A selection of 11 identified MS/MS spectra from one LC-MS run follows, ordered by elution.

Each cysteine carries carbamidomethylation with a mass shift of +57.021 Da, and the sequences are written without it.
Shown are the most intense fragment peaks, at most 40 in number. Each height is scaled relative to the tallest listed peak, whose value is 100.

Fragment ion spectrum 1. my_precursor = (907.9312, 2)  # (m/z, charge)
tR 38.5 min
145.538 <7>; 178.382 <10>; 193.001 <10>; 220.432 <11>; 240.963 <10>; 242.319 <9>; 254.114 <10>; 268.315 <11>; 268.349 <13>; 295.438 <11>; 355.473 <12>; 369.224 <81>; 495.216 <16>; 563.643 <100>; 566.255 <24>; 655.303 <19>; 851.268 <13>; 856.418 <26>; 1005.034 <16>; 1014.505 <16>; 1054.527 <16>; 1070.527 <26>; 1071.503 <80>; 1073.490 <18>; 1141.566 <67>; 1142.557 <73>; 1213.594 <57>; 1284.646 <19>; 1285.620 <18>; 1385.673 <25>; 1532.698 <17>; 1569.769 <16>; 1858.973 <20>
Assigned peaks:
- y3 +PPR, 369.224
- y8, 856.418
- y10 +TG, 1014.505
- y11 +G, 1071.503
- y12 +A, 1142.557
- y13 +A, 1213.594
- y14 +A, 1284.646
- y15 +T, 1385.673
- b3-H2O, 254.114
- b8-H2O, 655.303
Best candidate: EAAGTTAAAGTGGATEQ[Deamidated]PPR
Chance of being right: 90%
Observed mass: 1813.848 Da

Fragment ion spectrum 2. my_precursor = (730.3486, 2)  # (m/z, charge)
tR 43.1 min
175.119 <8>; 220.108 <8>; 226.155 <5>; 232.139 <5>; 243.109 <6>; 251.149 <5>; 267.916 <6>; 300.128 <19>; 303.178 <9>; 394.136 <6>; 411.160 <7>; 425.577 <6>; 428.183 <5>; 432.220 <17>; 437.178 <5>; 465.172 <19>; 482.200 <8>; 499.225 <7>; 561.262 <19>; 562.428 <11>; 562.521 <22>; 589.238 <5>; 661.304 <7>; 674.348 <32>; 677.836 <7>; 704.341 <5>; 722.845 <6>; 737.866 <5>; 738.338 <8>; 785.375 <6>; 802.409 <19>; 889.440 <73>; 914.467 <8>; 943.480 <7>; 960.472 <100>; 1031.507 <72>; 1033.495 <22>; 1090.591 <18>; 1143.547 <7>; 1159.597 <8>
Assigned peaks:
- y1 +R, 175.119
- y2 +G, 232.139
- y3 +A, 303.178
- y4 +E, 432.220
- y5 +E, 561.262
- y6 +L, 674.348
- y7 +Q, 802.409
- y8 +S, 889.440
- y9 +A, 960.472
- y10 +A, 1031.507
- b4, 300.128
- b5 +Q, 428.183
- b6 +A, 499.225
- y7-NH3, 785.375
- b5-NH3, 411.160
- b6-NH3, 482.200
- internal-NQ, 243.109
Best candidate: AGGNQAASQLEEAGR with an M+1 precursor
Chance of being right: 90%
Observed mass: 1458.683 Da (M+1 peak)

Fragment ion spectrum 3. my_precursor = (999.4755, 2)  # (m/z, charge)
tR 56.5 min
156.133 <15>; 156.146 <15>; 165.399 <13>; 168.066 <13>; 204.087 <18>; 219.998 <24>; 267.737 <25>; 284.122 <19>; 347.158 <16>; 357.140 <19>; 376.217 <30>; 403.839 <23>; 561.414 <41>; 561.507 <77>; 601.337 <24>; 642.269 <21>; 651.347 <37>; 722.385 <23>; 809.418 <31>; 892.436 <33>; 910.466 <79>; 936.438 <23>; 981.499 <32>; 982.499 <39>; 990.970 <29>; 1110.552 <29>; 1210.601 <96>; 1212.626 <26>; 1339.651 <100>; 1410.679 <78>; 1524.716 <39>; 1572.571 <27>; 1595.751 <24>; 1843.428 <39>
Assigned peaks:
- y3 +TQK, 376.217
- y5 +FQ, 651.347
- y6 +A, 722.385
- y7 +S, 809.418
- y8 +T, 910.466
- y9 +A, 981.499
- y11 +TQ, 1210.601
- y12 +E, 1339.651
- y13 +A, 1410.679
- y14 +N, 1524.716
- y15 +A, 1595.751
- y17²⁺ +ST, 892.436
- b3-H2O, 284.122
- b7-NH3, 642.269
- p-NH3²⁺, 990.970
- y9 isotope, 982.499
Best candidate: VN[Deamidated]STANAETQATSAFQTQK
Chance of being right: 99%
Observed mass: 1996.936 Da

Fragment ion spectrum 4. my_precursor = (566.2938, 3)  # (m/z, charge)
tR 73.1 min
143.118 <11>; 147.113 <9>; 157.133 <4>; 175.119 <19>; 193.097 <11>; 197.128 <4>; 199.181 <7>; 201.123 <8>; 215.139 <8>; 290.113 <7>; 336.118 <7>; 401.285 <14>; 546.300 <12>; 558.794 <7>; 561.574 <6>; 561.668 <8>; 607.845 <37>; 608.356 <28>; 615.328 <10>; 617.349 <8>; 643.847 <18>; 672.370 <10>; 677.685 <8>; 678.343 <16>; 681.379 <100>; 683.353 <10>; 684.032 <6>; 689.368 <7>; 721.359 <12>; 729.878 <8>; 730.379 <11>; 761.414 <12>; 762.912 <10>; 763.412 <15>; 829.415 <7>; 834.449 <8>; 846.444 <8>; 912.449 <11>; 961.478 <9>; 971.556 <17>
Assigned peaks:
- y1 +R, 175.119
- y3 +LL, 401.285
- y7, 761.414
- y9 +PI, 971.556
- y11²⁺ +SR, 607.845
- y12²⁺ +F, 681.379
- y13²⁺ +Y, 762.912
- b3 +DGY, 336.118
- y12-H2O²⁺, 672.370
- y13²⁺ isotope, 763.412
Best candidate: DGYFSRPIGSTDLLR
Chance of being right: 99%
Observed mass: 1695.860 Da

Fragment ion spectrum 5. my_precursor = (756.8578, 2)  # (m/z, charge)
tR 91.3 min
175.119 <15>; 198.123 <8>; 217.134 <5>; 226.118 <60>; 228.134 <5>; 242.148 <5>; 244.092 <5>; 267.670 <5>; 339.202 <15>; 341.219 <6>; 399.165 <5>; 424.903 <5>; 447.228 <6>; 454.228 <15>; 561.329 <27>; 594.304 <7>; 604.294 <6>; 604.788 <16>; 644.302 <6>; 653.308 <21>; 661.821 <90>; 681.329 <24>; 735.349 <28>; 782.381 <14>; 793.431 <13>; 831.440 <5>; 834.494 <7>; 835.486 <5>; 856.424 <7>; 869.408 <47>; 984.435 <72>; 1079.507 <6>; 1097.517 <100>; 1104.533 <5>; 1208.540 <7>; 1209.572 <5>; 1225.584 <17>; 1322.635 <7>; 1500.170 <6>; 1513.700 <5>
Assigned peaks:
- y1 +R, 175.119
- y4 +ANS, 447.228
- y5 +F, 594.304
- y6 +S, 681.329
- y7 +T, 782.381
- y8 +S, 869.408
- y9 +D, 984.435
- y10 +L, 1097.517
- y11 +Q, 1225.584
- y12 +P, 1322.635
- y12²⁺, 661.821
- b5, 644.302
- y10-H2O, 1079.507
- y11-NH3, 1208.540
- y11-H2O²⁺, 604.294
- y11-NH3²⁺, 604.788
- y12-NH3²⁺, 653.308
- b3-NH3, 399.165
- internal-PQ-CO, 198.123
- internal-PQ, 226.118
- internal-QL, 242.148
- internal-PQL, 339.202
- internal-PQLD, 454.228
Best candidate: [Carbamyl]-FPQLDSTSFANSR
Chance of being right: 99%
Observed mass: 1511.701 Da

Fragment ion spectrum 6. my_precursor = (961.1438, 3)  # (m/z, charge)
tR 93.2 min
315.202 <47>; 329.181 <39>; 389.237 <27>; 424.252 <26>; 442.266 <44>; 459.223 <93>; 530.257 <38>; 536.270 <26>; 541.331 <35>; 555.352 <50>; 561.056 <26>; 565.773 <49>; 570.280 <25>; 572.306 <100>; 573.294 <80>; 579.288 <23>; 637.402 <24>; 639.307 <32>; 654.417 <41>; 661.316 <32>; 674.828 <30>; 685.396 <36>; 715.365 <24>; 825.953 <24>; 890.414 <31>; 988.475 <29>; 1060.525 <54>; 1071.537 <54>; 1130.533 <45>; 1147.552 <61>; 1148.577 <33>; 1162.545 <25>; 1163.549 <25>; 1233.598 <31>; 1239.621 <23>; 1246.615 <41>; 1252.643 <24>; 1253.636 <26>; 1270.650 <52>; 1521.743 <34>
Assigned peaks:
- y3 +PAK, 315.202
- y9, 890.414
- y11 +GL, 1060.525
- y12 +S, 1147.552
- y13 +V, 1246.615
- b9, 988.475
- b10²⁺ +A, 530.257
- b11 +A, 1130.533
- b11²⁺, 565.773
- b12²⁺ +F, 639.307
- b13²⁺ +A, 674.828
- y15-NH3²⁺, 715.365
Best candidate: RAEQDSTTVAAFASSLVSGLNSSASEPAK
Chance of being right: 90%
Observed mass: 2880.410 Da

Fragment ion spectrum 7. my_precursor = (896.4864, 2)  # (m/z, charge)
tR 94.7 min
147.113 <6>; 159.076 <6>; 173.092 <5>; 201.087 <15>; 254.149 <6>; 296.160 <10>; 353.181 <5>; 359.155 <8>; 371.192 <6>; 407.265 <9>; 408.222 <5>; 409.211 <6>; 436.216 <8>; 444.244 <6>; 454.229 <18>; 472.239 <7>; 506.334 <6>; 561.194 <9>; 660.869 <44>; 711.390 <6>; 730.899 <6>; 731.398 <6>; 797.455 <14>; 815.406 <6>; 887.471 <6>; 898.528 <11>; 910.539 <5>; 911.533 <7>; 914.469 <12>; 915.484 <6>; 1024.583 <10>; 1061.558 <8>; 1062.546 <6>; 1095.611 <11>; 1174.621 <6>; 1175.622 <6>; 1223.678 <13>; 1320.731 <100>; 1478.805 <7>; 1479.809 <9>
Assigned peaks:
- y1 +K, 147.113
- y3 +FI, 407.265
- y4 +V, 506.334
- y6 +YQ, 797.455
- y7 +L, 910.539
- y8 +N, 1024.583
- y9 +A, 1095.611
- y11 +GA, 1223.678
- y12 +P, 1320.731
- y12²⁺, 660.869
- y13²⁺ +T, 711.390
- y14 +G, 1478.805
- b2 +EA, 201.087
- b4 +LG, 371.192
- b5 +T, 472.239
- y14-H2O²⁺, 730.899
- b3-H2O, 296.160
- b4-H2O, 353.181
- b5-H2O, 454.229
- a2, 173.092
- a5, 444.244
- internal-GT, 159.076
- y14-H2O²⁺ isotope, 731.398
- y14 isotope, 1479.809
Best candidate: EALGTPGAANLYQVFIK
Chance of being right: 99%
Observed mass: 1790.958 Da

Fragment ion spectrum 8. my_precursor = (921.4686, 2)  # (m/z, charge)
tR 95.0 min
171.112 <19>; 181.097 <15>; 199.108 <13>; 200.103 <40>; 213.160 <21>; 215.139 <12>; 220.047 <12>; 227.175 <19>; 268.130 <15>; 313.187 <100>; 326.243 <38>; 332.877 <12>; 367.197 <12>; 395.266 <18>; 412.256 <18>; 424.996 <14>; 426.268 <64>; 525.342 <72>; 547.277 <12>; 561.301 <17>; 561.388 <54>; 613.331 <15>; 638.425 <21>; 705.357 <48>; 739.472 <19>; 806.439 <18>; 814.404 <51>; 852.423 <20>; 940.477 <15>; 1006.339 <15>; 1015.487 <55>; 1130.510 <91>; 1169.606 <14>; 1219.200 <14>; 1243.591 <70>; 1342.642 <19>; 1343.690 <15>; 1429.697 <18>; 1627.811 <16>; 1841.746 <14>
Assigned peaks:
- y5, 547.277
- y7 +GT, 705.357
- y8 +F, 852.423
- y9 +Y, 1015.487
- y10 +D, 1130.510
- y11 +L, 1243.591
- y13 +SV, 1429.697
- y15 +PT, 1627.811
- y15²⁺, 814.404
- b2 +LT, 215.139
Best candidate: LTPTSVLDYFGTGSVQ[Deamidated]R
Chance of being right: 99%
Observed mass: 1840.923 Da

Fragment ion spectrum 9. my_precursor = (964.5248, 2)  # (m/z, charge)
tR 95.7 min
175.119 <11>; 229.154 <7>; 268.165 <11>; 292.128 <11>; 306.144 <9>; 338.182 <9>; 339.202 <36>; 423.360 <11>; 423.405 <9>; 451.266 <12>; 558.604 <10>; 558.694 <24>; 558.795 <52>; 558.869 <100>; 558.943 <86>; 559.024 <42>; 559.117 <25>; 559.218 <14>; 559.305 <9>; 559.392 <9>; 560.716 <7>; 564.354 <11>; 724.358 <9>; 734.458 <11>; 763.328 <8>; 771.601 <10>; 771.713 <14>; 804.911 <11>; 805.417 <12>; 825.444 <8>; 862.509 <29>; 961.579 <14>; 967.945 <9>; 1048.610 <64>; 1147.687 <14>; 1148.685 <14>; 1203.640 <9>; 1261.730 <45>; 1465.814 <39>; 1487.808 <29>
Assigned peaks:
- y1 +R, 175.119
- y2 +Y, 338.182
- y3 +I, 451.266
- y4 +I, 564.354
- y6 +GI, 734.458
- y7 +Q, 862.509
- y8 +V, 961.579
- y9 +S, 1048.610
- y10 +V, 1147.687
- y11 +N, 1261.730
- y13 +GF, 1465.814
- b7-NH3, 763.328
- y10 isotope, 1148.685
Best candidate: GLYQGFNVSVQGIIIYR with an M+1 precursor
Chance of being right: 90%
Observed mass: 1927.035 Da (M+1 peak)

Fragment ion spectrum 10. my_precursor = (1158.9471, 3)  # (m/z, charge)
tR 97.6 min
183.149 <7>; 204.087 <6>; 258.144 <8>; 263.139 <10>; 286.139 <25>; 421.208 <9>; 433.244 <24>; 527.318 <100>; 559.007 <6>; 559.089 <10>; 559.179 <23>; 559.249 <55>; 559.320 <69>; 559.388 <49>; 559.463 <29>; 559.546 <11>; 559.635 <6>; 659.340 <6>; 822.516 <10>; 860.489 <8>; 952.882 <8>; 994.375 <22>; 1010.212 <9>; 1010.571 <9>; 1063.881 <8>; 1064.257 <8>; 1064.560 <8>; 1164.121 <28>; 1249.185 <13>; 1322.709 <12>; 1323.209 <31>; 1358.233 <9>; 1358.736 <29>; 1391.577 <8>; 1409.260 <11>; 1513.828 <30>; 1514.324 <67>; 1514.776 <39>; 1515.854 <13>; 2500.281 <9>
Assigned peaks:
- y5, 527.318
- y8 +PVV, 822.516
- y10 +TS, 1010.571
- y21²⁺, 1164.121
- y23²⁺ +GL, 1249.185
- y24²⁺ +F, 1322.709
- y25²⁺ +A, 1358.233
- y28²⁺ +PLT, 1513.828
- b3 +N[Deamidated]GI, 286.139
- b6 +YPL, 659.340
- b28-NH3²⁺, 1514.776
- a3, 258.144
- internal-LTAF, 433.244
- y24²⁺ isotope, 1323.209
- y28²⁺ isotope, 1514.324
Best candidate: N[Deamidated]GIYPLTAFGLPRPQQPQQEEVTSPVVPPSVK
Chance of being right: 90%
Observed mass: 3473.819 Da

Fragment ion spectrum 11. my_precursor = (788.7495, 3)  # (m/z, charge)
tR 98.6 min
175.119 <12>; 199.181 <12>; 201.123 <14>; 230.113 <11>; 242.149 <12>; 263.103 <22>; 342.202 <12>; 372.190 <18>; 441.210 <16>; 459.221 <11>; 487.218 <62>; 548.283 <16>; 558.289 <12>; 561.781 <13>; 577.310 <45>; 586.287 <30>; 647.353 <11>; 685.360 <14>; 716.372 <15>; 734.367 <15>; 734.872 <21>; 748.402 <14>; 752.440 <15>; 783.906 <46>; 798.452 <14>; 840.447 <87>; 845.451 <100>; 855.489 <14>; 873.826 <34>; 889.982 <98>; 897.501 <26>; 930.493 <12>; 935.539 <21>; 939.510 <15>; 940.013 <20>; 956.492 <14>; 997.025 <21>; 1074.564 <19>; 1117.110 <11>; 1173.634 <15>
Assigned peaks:
- y1 +R, 175.119
- y9²⁺, 577.310
- y12²⁺ +QAD, 734.367
- y13²⁺ +V, 783.906
- y14²⁺ +I, 840.447
- y15²⁺ +V, 889.982
- y16²⁺ +V, 939.510
- y17²⁺ +D, 997.025
- b3 +[Gln->pyro-Glu]-QLF, 372.190
- b4 +D, 487.218
- b5 +V, 586.287
- b6 +V, 685.360
- b7 +I, 798.452
- b8 +V, 897.501
- a4, 459.221
- a5, 558.289
- internal-FD, 263.103
- y12²⁺ isotope, 734.872
- y16²⁺ isotope, 940.013
Best candidate: [Gln->pyro-Glu]-QLFDVVIVQADKPSFFTDRR
Chance of being right: 90%
Observed mass: 2363.227 Da

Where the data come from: Source species: Homo sapiens. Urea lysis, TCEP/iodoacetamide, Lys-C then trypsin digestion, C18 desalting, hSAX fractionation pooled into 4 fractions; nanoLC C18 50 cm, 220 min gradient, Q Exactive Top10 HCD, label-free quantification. Experimental condition: strain: NB4; material: cells; medium: RPMI-1640; method: label-free nanoLC-MS/MS, Q Exactive, Top10 HCD. Enzyme: trypsin. Frag. method: HCD.